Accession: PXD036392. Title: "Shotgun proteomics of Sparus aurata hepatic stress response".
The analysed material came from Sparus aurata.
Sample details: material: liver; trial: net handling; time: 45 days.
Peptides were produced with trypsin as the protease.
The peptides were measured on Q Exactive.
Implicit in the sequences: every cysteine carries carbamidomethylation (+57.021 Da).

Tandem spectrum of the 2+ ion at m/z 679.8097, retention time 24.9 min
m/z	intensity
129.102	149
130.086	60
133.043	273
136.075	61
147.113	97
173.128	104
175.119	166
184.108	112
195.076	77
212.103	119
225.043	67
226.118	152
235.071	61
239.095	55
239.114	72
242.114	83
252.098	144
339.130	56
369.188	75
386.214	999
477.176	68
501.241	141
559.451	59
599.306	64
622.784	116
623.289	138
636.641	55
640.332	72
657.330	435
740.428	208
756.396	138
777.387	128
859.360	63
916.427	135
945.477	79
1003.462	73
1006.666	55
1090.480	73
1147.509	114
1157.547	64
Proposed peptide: NPGSSCVGVDPNR
Confidence in the match: 0.99
Monoisotopic mass: 1357.6045 Da; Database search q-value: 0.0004; Neutral mass: 1357.605 Da; Peptide ends: one end was not made by the enzyme
Ion assignments: 386.214 y_3, 657.330 y_6, 133.043 immonium C(cam), 175.119 y_1, 252.098 b_3-NH3, 501.241 y_4, 756.396 y_7, 623.289 y_12^2+ 13C, 916.427 y_8, 212.103 b_2, 622.784 y_12^2+, 1147.509 y_11, 184.108 a_2, 242.114 internal-PGS, 195.076 b_2-NH3, 369.188 y_3-NH3, 1090.480 y_10, 1003.462 y_9, 339.130 b_4-NH3